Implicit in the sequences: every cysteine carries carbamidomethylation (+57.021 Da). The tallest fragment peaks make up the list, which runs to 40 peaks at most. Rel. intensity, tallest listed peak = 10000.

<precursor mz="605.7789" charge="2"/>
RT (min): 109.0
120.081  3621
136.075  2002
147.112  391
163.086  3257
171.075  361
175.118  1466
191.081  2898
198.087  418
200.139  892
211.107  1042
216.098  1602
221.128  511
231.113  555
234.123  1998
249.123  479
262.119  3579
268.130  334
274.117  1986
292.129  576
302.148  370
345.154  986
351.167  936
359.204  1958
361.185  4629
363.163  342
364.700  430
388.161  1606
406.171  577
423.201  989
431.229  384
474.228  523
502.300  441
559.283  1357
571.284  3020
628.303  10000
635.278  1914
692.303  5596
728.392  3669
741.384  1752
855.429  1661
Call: [Carbamyl]-FTNIGPDTM[Oxidation]R [85%]
Calculated mass: 1209.5448 Da
Explained intensity: 61%
Taxon: Homo sapiens
Neutral mass: 1209.543 Da
Annotated peaks:
y6-64: 628.303
y6: 692.303
imm(F): 120.081
a1: 163.086
y5-64: 571.284
b1: 191.081
b2-18: 274.117
y3-64: 359.204
y5: 635.278
y7-64: 741.384
y8-64: 855.429
b3-18: 388.161
y1: 175.118
y3: 423.201
b3: 406.171
b2: 292.129
y4-64: 474.228

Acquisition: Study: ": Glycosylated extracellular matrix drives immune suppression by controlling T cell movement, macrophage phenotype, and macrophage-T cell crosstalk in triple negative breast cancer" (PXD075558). The sample derives from Homo sapiens. Protease used: trypsin. Acquisition instrument: Q Exactive.